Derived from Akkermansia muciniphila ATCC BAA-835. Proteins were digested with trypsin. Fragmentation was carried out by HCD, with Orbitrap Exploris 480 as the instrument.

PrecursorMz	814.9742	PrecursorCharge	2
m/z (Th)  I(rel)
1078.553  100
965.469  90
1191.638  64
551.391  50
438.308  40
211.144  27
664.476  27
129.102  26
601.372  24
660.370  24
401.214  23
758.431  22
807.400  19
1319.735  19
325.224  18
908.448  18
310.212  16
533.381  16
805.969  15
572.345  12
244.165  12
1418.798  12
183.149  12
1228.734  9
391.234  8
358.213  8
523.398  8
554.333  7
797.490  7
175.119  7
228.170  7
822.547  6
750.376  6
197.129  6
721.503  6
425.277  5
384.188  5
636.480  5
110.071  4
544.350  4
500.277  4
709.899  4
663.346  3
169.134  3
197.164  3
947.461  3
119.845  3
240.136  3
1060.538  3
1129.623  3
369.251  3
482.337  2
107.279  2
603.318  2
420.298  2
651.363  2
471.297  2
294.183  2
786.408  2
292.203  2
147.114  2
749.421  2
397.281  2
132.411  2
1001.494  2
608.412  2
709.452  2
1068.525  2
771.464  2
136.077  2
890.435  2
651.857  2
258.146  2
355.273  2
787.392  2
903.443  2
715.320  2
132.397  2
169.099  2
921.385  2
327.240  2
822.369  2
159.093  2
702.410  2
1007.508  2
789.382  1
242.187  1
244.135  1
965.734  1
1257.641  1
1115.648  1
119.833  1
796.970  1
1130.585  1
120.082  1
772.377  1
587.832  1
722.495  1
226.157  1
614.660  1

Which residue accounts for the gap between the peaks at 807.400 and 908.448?
The two peaks differ by 101.048; this matches threonine (T), residue mass 101.048.

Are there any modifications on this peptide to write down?
No.

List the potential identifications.
LPVKIIGTGSYVPER
Probability correct: 99%

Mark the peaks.
Y immonium 136.077; int(PV-CO) 169.134; y1 175.119; a2 183.149; int(PV) 197.129; b2 211.144; int(VK) 228.170; int(KI) 242.187; b3-H2O 292.203; b3 310.212; int(PVK) 325.224; int(KII) 355.273; y3-NH3 384.188; y3 401.214; b4-H2O 420.298; b4 438.308; a5 523.398; b5-H2O 533.381; b5 551.391; int(PVKIIG) 608.412; a6 636.480; y12-H2O^2+ 651.363; y12-NH3^2+ 651.857; y12^2+ 660.370; y5 663.346; b6 664.476; y13^2+ 709.899; b7 721.503; y14-H2O^2+ 749.421; y6 750.376; y14^2+ 758.431; y7-H2O 789.382; precursor-H2O^2+ 805.969; y7 807.400; b8 822.547; y8-H2O 890.435; y8 908.448; y9-H2O 947.461; y9 965.469; y10-H2O 1060.538; y10 1078.553; y11 1191.638; b12 1228.734; y12 1319.735; y13 1418.798

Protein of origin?
Beta-ketoacyl-[acyl-carrier-protein] synthase III (fabH, B2UPJ0), residues 12 to 26.

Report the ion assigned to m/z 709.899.
The peak at m/z 709.899 is the ion y13^2+, which here means the last 13 residues (VKIIGTGSYVPER), charge 2+.

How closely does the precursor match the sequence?
The calculated m/z is 814.9721, so the error is +2.5 ppm.